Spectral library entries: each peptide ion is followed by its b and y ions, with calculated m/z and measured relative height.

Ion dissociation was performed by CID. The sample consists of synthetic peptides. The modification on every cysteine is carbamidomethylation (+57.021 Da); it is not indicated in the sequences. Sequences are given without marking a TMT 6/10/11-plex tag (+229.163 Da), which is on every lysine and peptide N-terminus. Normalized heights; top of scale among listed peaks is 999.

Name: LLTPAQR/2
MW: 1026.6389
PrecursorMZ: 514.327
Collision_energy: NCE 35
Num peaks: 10
175.119 370 y1+
286.661 37 y5++
343.254 518 b1+
456.338 518 b2+
471.267 333 y4+
557.386 999 b3+
572.315 296 y5+
685.399 814 y6+
725.476 629 b5+
853.534 481 b6+

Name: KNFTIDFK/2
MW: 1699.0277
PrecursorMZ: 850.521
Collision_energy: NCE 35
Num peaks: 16
376.276 130 y1+
475.297 20 b4++
523.344 949 y2+
531.839 10 b5++
587.428 90 b1+
589.353 200 b6++
638.371 120 y3+
662.887 50 b7++
701.471 80 b2+
751.455 90 y4+
949.587 50 b4+
999.571 50 y6+
1062.671 80 b5+
1113.614 120 y7+
1177.698 999 b6+
1324.767 70 b7+

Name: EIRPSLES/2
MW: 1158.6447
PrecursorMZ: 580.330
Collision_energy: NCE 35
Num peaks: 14
235.092 10 y2+
348.177 10 y3+
359.213 230 b1+
363.229 10 b4++
406.745 90 b5++
463.287 110 b6++
472.297 100 b2+
527.808 999 b7++
532.261 180 y5+
628.398 170 b3+
688.362 50 y6+
801.446 310 y7+
925.567 20 b6+
1054.609 10 b7+

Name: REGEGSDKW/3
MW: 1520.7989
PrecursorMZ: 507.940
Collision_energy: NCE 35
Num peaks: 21
193.639 10 b1++
205.097 41 y1+
258.161 31 b2++
286.671 51 b3++
351.193 204 b4++
379.703 71 b5++
382.711 20 y4++
386.271 31 b1+
411.221 10 y5++
423.219 51 b6++
475.743 20 y6++
480.733 999 b7++
562.355 560 y2+
572.335 31 b3+
659.362 102 b8++
677.382 71 y3+
701.378 20 b4+
764.414 31 y4+
821.435 92 y5+
960.458 61 b7+
1007.500 20 y7+

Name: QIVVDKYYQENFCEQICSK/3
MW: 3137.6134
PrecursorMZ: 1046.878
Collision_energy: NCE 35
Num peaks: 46
358.229 90 b1+
376.276 70 y1+
463.308 40 y2+
471.313 100 b2+
570.381 70 b3+
571.371 599 b6++
623.338 190 y3+
650.815 20 y8++
652.903 50 b7++
669.450 70 b4+
734.434 100 b8++
736.422 140 y4+
772.358 60 y10++
784.477 400 b5+
798.464 130 b9++
836.387 30 y11++
862.985 170 b10++
864.481 160 y5+
917.919 50 y12++
920.006 230 b11++
993.524 999 y6+
999.450 30 y13++
1073.556 60 b13++
1138.077 140 b14++
1141.734 60 b6+
1153.554 140 y7+
1178.079 569 y14++
1202.106 260 b15++
1235.593 60 y15++
1258.648 150 b16++
1285.127 100 y16++
1300.623 90 y8+
1304.798 40 b7+
1334.661 90 y17++
1338.664 30 b17++
1382.180 30 b18++
1391.203 200 y18++
1414.666 120 y9+
1467.861 30 b8+
1543.708 40 y10+
1595.920 20 b9+
1671.767 60 y11+
1724.962 30 b10+
1834.830 20 y12+
1839.005 10 b11+
1997.893 10 y13+

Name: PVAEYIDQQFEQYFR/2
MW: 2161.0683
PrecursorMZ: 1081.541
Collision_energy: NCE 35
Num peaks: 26
426.291 140 b2+
485.251 30 y3+
497.328 140 b3+
573.272 20 y8++
613.309 130 y4+
626.371 330 b4+
742.352 60 y5+
789.434 320 b5+
833.381 40 y12++
868.899 10 y13++
889.420 100 y6+
902.518 220 b6+
1017.545 999 b7+
1145.537 839 y8+
1260.564 260 y9+
1273.663 120 b9+
1373.648 150 y10+
1420.731 50 b10+
1536.712 230 y11+
1549.774 100 b11+
1665.754 120 y12+
1677.832 40 b12+
1736.792 150 y13+
1835.860 30 y14+
1840.896 20 b13+
1987.964 50 b14+

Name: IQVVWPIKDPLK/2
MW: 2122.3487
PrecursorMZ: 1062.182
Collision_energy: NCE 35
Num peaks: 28
343.254 50 b1+
376.276 120 y1+
471.313 200 b2+
489.360 20 y2+
570.381 240 b3+
586.413 939 y3+
634.921 40 y7++
669.450 450 b4+
701.440 50 y4+
711.966 10 b8++
727.960 50 y8++
769.479 340 b9++
777.495 30 y9++
827.029 10 y10++
855.529 350 b5+
874.547 30 b11++
891.058 70 y11++
952.582 20 b6+
1065.666 20 b7+
1171.781 20 y6+
1268.834 599 y7+
1422.924 70 b8+
1454.914 370 y8+
1537.951 999 b9+
1553.982 130 y9+
1653.050 50 y10+
1748.088 40 b11+
1781.109 50 y11+

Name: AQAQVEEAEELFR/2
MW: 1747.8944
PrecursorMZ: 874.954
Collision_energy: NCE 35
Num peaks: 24
301.207 421 b1+
429.266 815 b2+
435.271 315 y3+
500.303 368 b3+
561.277 26 y9++
564.314 736 y4+
625.307 53 y10++
628.362 999 b4+
693.357 158 y5+
727.430 841 b5+
764.394 868 y6+
856.473 973 b6+
893.436 631 y7+
985.515 815 b7+
1022.479 657 y8+
1056.552 473 b8+
1121.547 657 y9+
1185.595 631 b9+
1249.606 289 y10+
1314.637 605 b10+
1320.643 762 y11+
1427.722 210 b11+
1448.702 315 y12+
1574.790 210 b12+

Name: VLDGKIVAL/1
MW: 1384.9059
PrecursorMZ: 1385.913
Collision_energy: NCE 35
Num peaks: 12
415.292 40 y4+
442.323 20 b2+
557.350 250 b3+
614.371 10 b4+
772.549 30 y5+
829.571 719 y6+
944.598 70 y7+
971.629 569 b5+
1057.682 150 y8+
1084.713 749 b6+
1183.781 999 b7+
1254.819 869 b8+

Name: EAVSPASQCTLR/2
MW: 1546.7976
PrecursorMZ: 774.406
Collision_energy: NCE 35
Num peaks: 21
288.203 20 y2+
359.213 450 b1+
389.251 20 y3+
430.250 619 b2+
529.318 619 b3+
549.281 40 y4+
616.350 629 b4+
677.340 40 y5+
713.403 20 b5+
764.372 30 y6+
784.440 160 b6+
835.409 50 y7+
871.472 100 b7+
932.462 809 y8+
999.531 120 b8+
1019.494 999 y9+
1118.562 360 y10+
1159.562 60 b9+
1189.599 470 y11+
1260.609 60 b10+
1373.693 90 b11+

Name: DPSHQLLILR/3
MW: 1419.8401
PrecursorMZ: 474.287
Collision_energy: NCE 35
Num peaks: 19
175.119 30 y1+
288.203 60 y2+
333.674 160 b4++
345.197 809 b1+
378.261 20 y6++
397.703 559 b5++
401.287 130 y3+
446.790 190 y7++
454.245 230 b6++
490.306 20 y8++
510.787 190 b7++
514.371 300 y4+
529.282 190 b3+
538.832 999 y9++
567.329 50 b8++
627.455 430 y5+
666.341 180 b4+
755.514 230 y6+
892.573 10 y7+

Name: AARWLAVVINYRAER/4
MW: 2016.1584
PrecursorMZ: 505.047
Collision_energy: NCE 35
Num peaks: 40
175.119 150 y1+
264.676 230 b3++
266.154 10 y4++
270.140 10 y6+++
301.207 50 b1+
304.162 30 y2+
340.858 20 y8+++
347.685 50 y5++
357.716 40 b4++
372.244 80 b2+
373.880 20 y9+++
375.199 200 y3+
397.560 20 y10+++
404.707 30 y6++
414.258 100 b5++
435.254 40 y11+++
449.777 230 b6++
461.249 110 y7++
499.311 310 b7++
510.783 20 y8++
528.346 20 b3+
531.300 30 y4+
548.845 719 b8++
549.314 500 y13+++
560.317 450 y9++
572.009 70 b13+++
572.993 120 y14+++
595.836 749 y10++
605.387 639 b9++
615.023 999 b14+++
652.378 290 y11++
662.409 320 b10++
694.363 20 y5+
743.940 40 b11++
745.417 350 y12++
808.406 20 y6+
821.991 10 b12++
898.546 20 b6+
997.614 30 b7+
1096.683 20 b8+

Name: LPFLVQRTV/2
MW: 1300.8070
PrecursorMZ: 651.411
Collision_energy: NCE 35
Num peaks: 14
343.254 280 b1+
358.227 20 y6++
480.287 10 y8++
503.294 20 y4+
542.347 140 b7++
587.375 30 b3+
592.871 50 b8++
602.362 320 y5+
700.460 80 b4+
715.446 30 y6+
799.528 100 b5+
862.515 20 y7+
927.586 40 b6+
959.567 999 y8+

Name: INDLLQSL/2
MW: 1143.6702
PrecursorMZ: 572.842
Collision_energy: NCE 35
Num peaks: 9
219.134 381 y2+
343.254 71 b1+
347.193 238 y3+
457.297 95 b2+
460.277 119 y4+
685.408 285 b4+
798.492 595 b5+
926.551 999 b6+
1013.583 24 b7+